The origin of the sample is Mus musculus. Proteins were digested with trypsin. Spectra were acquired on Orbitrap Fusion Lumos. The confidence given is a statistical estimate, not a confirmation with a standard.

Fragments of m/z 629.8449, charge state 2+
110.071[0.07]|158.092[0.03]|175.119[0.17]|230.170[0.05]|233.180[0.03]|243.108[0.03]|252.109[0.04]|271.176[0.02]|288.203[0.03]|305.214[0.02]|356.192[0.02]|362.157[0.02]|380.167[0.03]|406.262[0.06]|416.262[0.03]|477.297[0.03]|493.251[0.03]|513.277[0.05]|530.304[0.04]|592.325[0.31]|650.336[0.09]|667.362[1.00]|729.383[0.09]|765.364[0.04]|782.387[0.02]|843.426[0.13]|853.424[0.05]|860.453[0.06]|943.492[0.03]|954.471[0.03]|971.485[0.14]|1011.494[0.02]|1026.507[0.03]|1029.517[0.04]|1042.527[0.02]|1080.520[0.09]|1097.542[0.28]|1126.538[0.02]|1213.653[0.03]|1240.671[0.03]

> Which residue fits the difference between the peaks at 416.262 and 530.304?
Observed 114.042, residue mass 114.043, matched to asparagine (N).

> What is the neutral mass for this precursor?
(m/z − 1.00728) × 2 = 1257.675 Da.

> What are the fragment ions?
110.071: immonium H
158.092: y(1)-NH3
175.119: y(1)
243.108: int(NQ)
252.109: int(HN)
271.176: y(2)-NH3
288.203: y(2)
305.214: intact tag
356.192: b(4)-H2O++
380.167: int(HNQ)
406.262: b(1)
416.262: y(3)
477.297: b(2)
493.251: int(HNQL)
513.277: y(4)-NH3
530.304: y(4)
592.325: b(3)
650.336: y(5)-NH3
667.362: y(5)
729.383: b(4)
765.364: y(6)-NH3
782.387: y(6)
843.426: b(5)
853.424: y(7)
943.492: a(6)
971.485: b(6)

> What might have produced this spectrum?
1) [TMTpro]-TADHNQLR - 99%

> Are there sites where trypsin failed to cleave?
No missed cleavages.

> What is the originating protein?
Plakophilin-3 (Pkp3, Q9QY23), residues 666 to 673.

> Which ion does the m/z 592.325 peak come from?
The peak at m/z 592.325 is the ion b(3), which here means the first 3 residues (TAD), charge 1+.

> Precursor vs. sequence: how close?
The error is +0.2 ppm, given a calculated m/z of 629.8448.